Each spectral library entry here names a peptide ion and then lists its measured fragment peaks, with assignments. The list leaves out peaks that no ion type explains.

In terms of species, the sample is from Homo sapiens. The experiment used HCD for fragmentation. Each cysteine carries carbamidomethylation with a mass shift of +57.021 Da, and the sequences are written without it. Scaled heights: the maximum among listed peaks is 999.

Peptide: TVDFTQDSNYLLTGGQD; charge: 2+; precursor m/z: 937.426
115.050   143 GG internal
134.045   87 y1
136.076   121 imm(Y)
159.076   215 TG internal
173.128   386 a2
186.087   413 GQ internal
201.123   258 b2
215.139   90 LT internal
216.098   121 TGG internal
235.107   100 DF-CO internal
243.109   481 GGQ internal
244.093   573 y2-H2O
245.077   727 y2-NH3
262.104   448 y2
263.104   104 DF internal
302.098   362 y3-NH3
316.151   379 b3
319.125   217 y3
344.157   606 TGGQ internal
346.139   78 DFT-H2O internal
358.136   112 y4-H2O
359.120   343 y4-NH3
364.151   104 DFT internal
376.146   380 y4
435.225   95 a4
459.184   135 y5-H2O
460.167   259 y5-NH3
463.218   86 b4
477.194   999 y5
480.172   81 DSNY internal
492.209   77 DFTQ internal
546.256   103 b5-H2O
572.265   106 y6-H2O
573.258   86 y6-NH3
590.279   566 y6
674.311   80 b6-H2O
703.365   192 y7
1008.424   127 b9
1153.481   159 b10-H2O
1154.467   113 b10-NH3
1171.487   327 b10
1266.566   92 b11-H2O
1267.542   123 b11-NH3
1284.570   91 b11
Match probability: 99%